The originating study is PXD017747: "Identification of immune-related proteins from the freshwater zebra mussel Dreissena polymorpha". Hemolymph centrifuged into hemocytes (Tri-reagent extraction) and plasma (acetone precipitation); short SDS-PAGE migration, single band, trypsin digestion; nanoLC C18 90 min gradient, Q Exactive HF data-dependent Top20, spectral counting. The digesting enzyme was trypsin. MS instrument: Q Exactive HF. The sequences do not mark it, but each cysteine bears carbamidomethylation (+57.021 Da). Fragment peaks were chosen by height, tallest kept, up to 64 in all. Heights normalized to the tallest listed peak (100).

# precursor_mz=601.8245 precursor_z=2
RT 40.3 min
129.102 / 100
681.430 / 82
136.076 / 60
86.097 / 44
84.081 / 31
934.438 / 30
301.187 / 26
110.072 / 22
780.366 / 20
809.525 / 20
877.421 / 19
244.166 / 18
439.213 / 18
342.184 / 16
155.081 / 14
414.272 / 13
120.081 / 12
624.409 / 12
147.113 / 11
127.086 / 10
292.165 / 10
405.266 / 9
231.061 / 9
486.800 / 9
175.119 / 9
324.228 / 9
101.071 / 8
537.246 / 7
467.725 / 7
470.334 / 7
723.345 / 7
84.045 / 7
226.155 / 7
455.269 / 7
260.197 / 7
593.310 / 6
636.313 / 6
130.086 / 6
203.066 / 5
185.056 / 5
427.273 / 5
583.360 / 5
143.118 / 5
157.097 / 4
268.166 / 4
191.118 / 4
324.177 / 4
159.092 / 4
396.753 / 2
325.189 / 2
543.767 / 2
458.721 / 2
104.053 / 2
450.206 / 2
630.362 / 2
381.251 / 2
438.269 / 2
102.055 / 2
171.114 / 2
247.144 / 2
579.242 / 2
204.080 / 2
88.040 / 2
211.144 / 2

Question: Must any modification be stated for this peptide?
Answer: None.

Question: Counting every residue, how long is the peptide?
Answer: Peptide length = 11 residues.

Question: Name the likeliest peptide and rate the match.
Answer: DDYKGPILGPK
Probability: 0.99

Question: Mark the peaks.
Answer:
  147.113 y1
  244.166 y2
  301.187 y3
  414.272 y4
  624.409 y6
  681.430 y7
  809.525 y8
  405.266 y8²⁺
  486.800 y9²⁺
  231.061 b2
  579.242 b5
  129.102 y1-H2O
  130.086 y1-NH3
  226.155 y2-H2O
  396.753 y8-NH3²⁺
  88.040 a1
  203.066 a2
  593.310 precursor-NH3²⁺
  127.086 GP-CO internal
  143.118 LG-CO internal
  155.081 GP internal
  171.114 LG internal
  211.144 PI internal
  268.166 GPI internal
  292.165 YK internal
  324.228 PIL internal
  381.251 GPIL internal
  84.081 imm. K-NH3
  86.097 imm. L/I
  136.076 imm. Y
Probable second peptide in the scan: VGIGPGSVCTTR (2+, m/z 602.31): b2 157.097, y1 175.119, y4 537.246, y5 636.313, y6 723.345, y7 780.366, y8 877.421, y9 934.438